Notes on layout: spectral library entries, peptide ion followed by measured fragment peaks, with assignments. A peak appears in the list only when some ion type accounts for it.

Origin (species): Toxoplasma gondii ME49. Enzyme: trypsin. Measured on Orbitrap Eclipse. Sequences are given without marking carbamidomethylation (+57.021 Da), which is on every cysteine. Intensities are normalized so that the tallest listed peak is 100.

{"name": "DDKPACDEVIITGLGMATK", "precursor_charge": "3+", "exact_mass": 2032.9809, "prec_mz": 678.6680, "MZ": [129.10,147.11,199.18,215.14,227.18,248.16,301.19,319.20,361.15,405.11,444.16,450.24,466.18,507.26,527.24,572.25,573.20,620.35,672.27,778.41,802.31,891.50,931.35,1004.58,1012.41,1030.42,1115.50,1143.50], "i": [26,10,14,7,9,20,8,22,7,8,12,12,7,38,7,8,16,16,17,100,17,64,57,30,12,80,8,39], "ion": ["y1-H2O","y1","internal II-CO","internal IT","internal II","y2","y3-H2O","y3","internal GMAT","internal CDE","internal PACD","y4","b8 2+","y5","b5","b10 2+","internal PACDE","y6","internal PACDEV","y8","b7","y9","b8","y10","b9-H2O","b9","a10","b10"]}
Posterior probability: 0.99

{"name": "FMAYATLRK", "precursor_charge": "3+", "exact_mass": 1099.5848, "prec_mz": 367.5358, "MZ": [84.08,86.10,104.05,120.08,129.10,130.09,136.08,147.11,175.09,203.08,207.11,235.11,251.12,286.19,416.30,442.28,517.35,570.37,588.38,751.44,822.48], "i": [12,25,11,100,11,5,48,10,10,4,24,6,12,4,5,4,16,4,31,13,8], "ion": ["immonium K-NH3","immonium L/I","immonium M","immonium F","y1-H2O","y1-NH3","immonium Y","y1","internal MA-CO","internal MA","internal AY-CO","internal AY","a2","y2-NH3","y3","internal ATLR","y4","y5-H2O","y5","y6","y7"]}
Posterior probability: 0.99